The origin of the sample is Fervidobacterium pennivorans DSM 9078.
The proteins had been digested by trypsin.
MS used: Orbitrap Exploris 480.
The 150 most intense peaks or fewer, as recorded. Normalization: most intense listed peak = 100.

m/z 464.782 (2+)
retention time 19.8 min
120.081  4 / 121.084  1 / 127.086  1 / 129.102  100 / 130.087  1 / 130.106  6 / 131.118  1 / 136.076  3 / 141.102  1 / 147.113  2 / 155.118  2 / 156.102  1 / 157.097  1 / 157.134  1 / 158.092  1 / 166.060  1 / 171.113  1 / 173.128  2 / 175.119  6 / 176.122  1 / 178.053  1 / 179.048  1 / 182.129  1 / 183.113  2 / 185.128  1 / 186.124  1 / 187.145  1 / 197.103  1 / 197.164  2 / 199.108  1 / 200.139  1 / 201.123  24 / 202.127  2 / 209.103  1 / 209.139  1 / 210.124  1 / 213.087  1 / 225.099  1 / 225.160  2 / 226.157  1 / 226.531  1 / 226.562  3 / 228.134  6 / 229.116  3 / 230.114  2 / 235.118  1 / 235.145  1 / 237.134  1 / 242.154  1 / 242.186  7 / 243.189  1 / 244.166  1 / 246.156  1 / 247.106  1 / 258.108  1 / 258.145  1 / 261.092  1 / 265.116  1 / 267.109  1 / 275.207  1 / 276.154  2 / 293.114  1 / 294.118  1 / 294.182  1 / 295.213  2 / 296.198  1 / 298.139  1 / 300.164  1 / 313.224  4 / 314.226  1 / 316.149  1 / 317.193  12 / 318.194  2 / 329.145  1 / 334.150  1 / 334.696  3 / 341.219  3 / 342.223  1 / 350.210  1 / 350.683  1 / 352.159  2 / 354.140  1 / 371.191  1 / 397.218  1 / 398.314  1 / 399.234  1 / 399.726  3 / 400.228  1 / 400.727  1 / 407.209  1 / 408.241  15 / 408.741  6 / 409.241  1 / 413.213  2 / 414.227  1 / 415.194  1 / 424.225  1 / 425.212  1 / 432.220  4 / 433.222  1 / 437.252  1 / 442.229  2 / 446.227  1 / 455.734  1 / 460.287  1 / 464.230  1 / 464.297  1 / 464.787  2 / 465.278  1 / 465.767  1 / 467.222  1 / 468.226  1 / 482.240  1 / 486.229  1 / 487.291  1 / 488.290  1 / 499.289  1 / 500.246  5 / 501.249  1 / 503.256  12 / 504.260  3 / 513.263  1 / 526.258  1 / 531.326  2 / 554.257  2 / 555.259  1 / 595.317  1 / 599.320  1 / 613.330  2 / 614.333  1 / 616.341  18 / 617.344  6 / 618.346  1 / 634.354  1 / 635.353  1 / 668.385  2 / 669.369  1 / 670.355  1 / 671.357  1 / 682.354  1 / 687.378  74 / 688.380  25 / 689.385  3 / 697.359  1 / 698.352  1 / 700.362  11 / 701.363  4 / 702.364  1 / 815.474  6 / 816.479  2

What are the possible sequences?
IKALADAAR, almost certain

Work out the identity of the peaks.
175.119 [y1], 246.156 [y2], 317.193 [y3], 432.220 [y4], 503.256 [y5], 616.341 [y6], 687.378 [y7], 815.474 [y8], 408.241 [y8++], 242.186 [b2], 313.224 [b3], 158.092 [y1-NH3], 300.164 [y3-NH3], 415.194 [y4-NH3], 486.229 [y5-NH3], 599.320 [y6-NH3], 669.369 [y7-H2O], 670.355 [y7-NH3], 399.234 [y8-H2O++], 399.726 [y8-NH3++], 225.160 [b2-NH3], 295.213 [b3-H2O], 296.198 [b3-NH3], 157.134 [internal-AL-CO], 185.128 [internal-AL], 200.139 [internal-KA], 258.108 [internal-ADA], 329.145 [internal-ADAA], 371.191 [internal-ALAD], 176.122 [y1 isotope], 243.189 [b2 isotope], 314.226 [b3 isotope], 318.194 [y3 isotope], 400.228 [y8-NH3++ isotope], 400.727 [y8-NH3++ 2nd isotope], 408.741 [y8++ isotope], 409.241 [y8++ 2nd isotope], 433.222 [y4 isotope], 504.260 [y5 isotope], 617.344 [y6 isotope], 618.346 [y6 2nd isotope], 671.357 [y7-NH3 isotope], 688.380 [y7 isotope], 689.385 [y7 2nd isotope], 816.479 [y8 isotope]